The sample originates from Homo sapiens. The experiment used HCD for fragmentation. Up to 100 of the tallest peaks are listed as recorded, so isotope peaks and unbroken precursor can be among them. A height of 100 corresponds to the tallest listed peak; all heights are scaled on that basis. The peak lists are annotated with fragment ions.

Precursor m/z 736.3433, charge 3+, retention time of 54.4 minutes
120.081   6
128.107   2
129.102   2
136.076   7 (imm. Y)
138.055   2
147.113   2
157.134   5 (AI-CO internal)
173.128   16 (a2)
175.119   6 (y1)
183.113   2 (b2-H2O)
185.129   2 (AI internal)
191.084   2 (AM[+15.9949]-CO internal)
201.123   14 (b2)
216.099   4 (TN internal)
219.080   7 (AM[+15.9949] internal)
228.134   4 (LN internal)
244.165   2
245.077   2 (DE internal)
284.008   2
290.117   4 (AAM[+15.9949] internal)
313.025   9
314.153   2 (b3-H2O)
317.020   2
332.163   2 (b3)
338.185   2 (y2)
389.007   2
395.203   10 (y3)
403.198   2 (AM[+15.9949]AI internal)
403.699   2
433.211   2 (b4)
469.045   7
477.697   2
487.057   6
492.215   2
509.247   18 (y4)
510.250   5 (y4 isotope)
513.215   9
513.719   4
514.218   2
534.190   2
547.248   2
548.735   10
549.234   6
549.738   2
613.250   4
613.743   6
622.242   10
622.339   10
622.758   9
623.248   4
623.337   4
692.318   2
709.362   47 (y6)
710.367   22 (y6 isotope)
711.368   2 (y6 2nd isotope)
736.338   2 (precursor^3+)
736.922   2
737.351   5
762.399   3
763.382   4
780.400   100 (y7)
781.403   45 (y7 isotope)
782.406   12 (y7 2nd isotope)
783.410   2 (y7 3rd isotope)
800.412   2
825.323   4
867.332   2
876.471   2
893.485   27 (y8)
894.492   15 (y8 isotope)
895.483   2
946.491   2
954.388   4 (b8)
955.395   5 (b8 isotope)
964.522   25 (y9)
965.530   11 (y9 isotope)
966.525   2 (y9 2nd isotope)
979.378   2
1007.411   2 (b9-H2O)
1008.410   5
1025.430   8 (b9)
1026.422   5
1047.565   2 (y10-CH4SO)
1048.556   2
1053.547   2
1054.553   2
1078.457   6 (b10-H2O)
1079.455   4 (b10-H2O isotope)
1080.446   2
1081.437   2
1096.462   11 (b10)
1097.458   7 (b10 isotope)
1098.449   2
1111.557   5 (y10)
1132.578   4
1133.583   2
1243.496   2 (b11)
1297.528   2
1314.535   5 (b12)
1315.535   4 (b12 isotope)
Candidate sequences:
1. VTMTNYDEAAM[+15.9949]AIASLNGYR, almost certain
Modifications: oxidation on M11 | Formula: C93H147N25O33S2 | Precursor mass error: +2.1 ppm | Share of listed intensity explained: 72% | Bonds covered: 14 of 19 | Neutral mass: 2206.008 Da